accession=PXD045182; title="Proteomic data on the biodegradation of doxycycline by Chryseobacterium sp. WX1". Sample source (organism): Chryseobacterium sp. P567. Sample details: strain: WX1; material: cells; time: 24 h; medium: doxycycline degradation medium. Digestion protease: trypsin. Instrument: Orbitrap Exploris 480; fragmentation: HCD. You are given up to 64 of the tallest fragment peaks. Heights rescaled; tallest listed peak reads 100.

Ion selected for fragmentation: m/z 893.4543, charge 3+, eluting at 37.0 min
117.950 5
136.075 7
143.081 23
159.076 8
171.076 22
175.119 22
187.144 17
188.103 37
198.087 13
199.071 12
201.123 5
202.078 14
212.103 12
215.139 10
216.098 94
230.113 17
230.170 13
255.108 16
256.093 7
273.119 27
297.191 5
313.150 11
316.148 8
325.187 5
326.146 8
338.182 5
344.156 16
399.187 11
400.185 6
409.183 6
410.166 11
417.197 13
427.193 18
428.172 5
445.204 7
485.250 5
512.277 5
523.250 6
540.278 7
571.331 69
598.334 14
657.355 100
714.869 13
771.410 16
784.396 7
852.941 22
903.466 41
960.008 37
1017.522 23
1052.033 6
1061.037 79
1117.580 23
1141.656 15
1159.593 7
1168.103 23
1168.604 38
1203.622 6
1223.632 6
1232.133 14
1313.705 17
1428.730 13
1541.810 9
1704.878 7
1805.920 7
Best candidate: NTGATISDITYLDGDK[TMT6plex]GELFYR
Probability: 50%
Could also be: NTGATLSDITYLDGDK[TMT6plex]GELFYR, probability 50%
Leucine and isoleucine cannot be told apart here.
Labelled peaks (first sequence): 136.075 -> Y immonium, 159.076 -> int TG, 175.119 -> y1, 187.144 -> int TI-CO, 188.103 -> a2, 198.087 -> b2-H2O, 199.071 -> b2-NH3, 201.123 -> int IS, 212.103 -> int TGA-H2O, 215.139 -> int TI, 216.098 -> b2, 230.113 -> int TGA, 230.170 -> intact tag, 255.108 -> b3-H2O, 256.093 -> b3-NH3, 273.119 -> b3, 316.148 -> int ISD, 326.146 -> b4-H2O, 338.182 -> y2, 344.156 -> b4, 417.197 -> int TISD, 427.193 -> b5-H2O, 445.204 -> b5, 485.250 -> y3, 540.278 -> b6-H2O, 571.331 -> y7++, 598.334 -> y4, 657.355 -> y9++, 714.869 -> y10++, 771.410 -> y11++, 784.396 -> y6, 852.941 -> y12++, 903.466 -> y13++, 960.008 -> y14++, 1017.522 -> y15++, 1052.033 -> y16-H2O++, 1061.037 -> y16++, 1117.580 -> y17++, 1141.656 -> y7, 1159.593 -> y18-NH3++, 1168.103 -> y18++, 1168.604 -> y18++ isotope, 1203.622 -> y19++, 1232.133 -> y20++, 1313.705 -> y9, 1428.730 -> y10, 1541.810 -> y11, 1704.878 -> y12, 1805.920 -> y13